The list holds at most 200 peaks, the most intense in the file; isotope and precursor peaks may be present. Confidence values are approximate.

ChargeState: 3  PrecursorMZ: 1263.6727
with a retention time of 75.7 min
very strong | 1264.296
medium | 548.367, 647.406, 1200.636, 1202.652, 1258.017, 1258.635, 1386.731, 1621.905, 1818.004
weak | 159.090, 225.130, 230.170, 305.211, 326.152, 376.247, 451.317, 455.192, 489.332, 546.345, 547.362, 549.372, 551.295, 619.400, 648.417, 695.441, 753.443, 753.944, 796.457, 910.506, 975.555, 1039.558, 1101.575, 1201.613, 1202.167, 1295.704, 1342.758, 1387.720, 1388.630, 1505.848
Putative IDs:
* (tmtpro)-ALGTPNNEVWPEVESLQDYK(tmtpro)NTFPK(tmtpro) | fairly confident
Share of listed intensity explained: 35%
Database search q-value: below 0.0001
Neutral mass: 3787.996 Da
Residues the ladder does not order: P5-E8, P11-V13, E14-D18, Y19-K20, N21-T22
Fragment matches: imm. W 159.09 | intact tag 305.21 | b1+ 376.25 | y1+ 451.32 | b2+ 489.33 | b3+ 546.35 | y2+ 548.37 | y2+ M+1 549.37 | a4+ 619.40 | b4+ 647.41 | y3+ 695.44 | y7++ 753.44 | y7++ M+1 753.94 | y5+ 910.51 | y12++ 1039.56 | b8+ 1101.58 | b9+ 1200.64 | y15++ 1202.17 | p-NH3+++ 1258.02 | b10+ 1386.73

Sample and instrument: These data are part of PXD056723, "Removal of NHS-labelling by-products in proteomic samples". Species listed for the study: Homo sapiens and Bos taurus. Recorded for this sample: strain: Expi293; material: cell line tryptic peptides; treatment: Tris quench. Digestion of the proteins employed trypsin. Mass spectrometer Orbitrap Ascend, fragmentation HCD.